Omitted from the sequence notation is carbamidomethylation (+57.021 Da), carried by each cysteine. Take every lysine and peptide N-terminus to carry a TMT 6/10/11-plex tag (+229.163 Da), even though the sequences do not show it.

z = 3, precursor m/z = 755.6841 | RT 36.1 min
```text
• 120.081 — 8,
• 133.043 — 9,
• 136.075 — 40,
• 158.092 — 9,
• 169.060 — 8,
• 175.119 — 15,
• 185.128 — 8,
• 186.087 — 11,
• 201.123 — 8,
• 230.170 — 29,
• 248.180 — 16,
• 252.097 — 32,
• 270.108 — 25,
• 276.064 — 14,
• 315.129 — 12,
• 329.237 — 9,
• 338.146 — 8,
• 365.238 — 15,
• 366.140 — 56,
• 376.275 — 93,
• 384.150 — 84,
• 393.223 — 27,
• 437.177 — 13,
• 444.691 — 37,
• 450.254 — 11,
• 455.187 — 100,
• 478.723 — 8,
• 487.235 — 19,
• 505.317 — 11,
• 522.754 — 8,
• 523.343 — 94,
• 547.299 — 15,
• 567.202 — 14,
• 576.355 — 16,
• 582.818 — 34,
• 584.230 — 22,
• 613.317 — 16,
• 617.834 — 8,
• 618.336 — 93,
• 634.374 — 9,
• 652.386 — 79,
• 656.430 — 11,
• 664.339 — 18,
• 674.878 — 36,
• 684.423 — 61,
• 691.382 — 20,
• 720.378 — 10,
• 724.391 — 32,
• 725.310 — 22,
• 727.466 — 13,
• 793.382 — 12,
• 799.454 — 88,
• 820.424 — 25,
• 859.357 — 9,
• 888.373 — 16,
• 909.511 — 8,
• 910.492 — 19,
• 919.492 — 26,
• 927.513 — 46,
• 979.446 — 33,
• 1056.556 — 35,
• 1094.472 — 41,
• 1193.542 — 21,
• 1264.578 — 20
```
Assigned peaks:
| m/z | ion |
|---|---|
| 1094.472 | y10 |
| 136.075 | imm(Y) |
| 979.446 | y9 |
| 230.170 | intact tag |
| 393.223 | y3 |
| 1193.542 | y11 |
| 1264.578 | y12 |
| 664.339 | y6 |
| 613.317 | b3 |
| 888.373 | b5 |
| 175.119 | y1 |
| 365.238 | a1 |
| 793.382 | y7 |
| 450.254 | b2 |
| 158.092 | y1-NH3 |
| 133.043 | imm(C(cam)) |
| 120.081 | imm(F) |
Best match: YGYCDIAVDGEEGVDAFR (99%)
Formula: C96[13C]4H146N23[15N]O34S; Calculated monoisotopic mass: 2264.0259 Da; Error: +2.0 ppm; Cleavages seen: 11 of 17; From protein: Response regulator (DQK91_12700, A0A6P1ZI66); Location: 23-40; Residues the ladder does not order: Y1-G2, C4-D5, G10-E11, G13-D15, A16-F17

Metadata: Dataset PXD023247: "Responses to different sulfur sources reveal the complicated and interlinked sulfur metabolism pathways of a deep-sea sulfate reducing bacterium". Species sampled: Oceanidesulfovibrio marinus. Sample conditions: run type: fraction series; strain: CS1; material: cells. The proteins were cleaved with trypsin. Fragmentation: HCD; instrument: Q Exactive Plus.